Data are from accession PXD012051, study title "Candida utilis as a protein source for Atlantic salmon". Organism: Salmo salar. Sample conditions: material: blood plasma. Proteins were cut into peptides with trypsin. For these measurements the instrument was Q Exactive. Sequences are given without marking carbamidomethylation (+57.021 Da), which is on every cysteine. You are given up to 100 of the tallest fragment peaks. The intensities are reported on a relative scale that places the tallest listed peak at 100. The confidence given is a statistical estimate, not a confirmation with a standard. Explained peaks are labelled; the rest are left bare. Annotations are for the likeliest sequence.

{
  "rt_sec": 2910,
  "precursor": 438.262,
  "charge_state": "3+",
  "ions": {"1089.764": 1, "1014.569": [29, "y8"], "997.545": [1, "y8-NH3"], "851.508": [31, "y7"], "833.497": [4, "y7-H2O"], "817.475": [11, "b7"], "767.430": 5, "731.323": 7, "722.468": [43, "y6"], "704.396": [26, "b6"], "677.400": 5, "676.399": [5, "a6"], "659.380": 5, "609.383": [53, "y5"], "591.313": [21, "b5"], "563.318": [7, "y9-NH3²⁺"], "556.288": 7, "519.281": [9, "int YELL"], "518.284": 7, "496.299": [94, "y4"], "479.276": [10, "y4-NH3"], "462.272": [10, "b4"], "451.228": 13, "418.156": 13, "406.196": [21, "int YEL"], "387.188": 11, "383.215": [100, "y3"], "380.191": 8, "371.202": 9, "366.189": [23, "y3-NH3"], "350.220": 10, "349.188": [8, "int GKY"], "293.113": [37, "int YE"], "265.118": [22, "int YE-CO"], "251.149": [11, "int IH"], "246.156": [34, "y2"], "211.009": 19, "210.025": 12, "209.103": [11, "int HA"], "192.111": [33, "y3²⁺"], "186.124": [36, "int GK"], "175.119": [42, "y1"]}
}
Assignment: LGKYELLIHAR
Confidence: very strong
Modifications: none; Molecular formula: C61H101N17O15; Calculated mass: 1311.7663 Da; Bonds covered: 8 of 10; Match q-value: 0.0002; From protein: Inter-alpha-trypsin inhibitor heavy chain H3 isoform X1 (LOC106583443, A0A1S3P657); Protein's organism: Salmo salar; Order taken from the database: L1-K3